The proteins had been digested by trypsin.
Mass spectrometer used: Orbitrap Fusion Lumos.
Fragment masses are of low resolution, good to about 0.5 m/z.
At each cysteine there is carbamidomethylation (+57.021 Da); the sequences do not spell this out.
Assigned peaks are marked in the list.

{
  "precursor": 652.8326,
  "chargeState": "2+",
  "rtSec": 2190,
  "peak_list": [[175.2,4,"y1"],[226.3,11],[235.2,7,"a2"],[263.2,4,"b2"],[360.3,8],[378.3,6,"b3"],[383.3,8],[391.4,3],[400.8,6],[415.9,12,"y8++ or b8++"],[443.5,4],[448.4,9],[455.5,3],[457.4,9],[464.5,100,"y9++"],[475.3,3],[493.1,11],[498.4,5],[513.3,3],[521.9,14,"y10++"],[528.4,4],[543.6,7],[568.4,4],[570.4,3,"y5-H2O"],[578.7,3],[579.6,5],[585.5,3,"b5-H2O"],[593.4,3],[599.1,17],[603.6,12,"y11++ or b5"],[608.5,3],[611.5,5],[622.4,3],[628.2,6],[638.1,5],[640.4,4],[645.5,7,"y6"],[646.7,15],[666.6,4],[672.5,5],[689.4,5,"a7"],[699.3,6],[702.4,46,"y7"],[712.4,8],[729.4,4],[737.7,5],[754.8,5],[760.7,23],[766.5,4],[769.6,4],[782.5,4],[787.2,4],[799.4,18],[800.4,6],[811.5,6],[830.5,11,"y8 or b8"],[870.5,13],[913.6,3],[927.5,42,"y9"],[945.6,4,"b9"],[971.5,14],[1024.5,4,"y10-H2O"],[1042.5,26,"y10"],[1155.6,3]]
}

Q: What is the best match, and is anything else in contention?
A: {"VYDPKGGLDNAR": "almost certain"}

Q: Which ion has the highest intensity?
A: The peak at m/z 464.5 is the ion y9++, which here means the last 9 residues (PKGGLDNAR), charge 2+.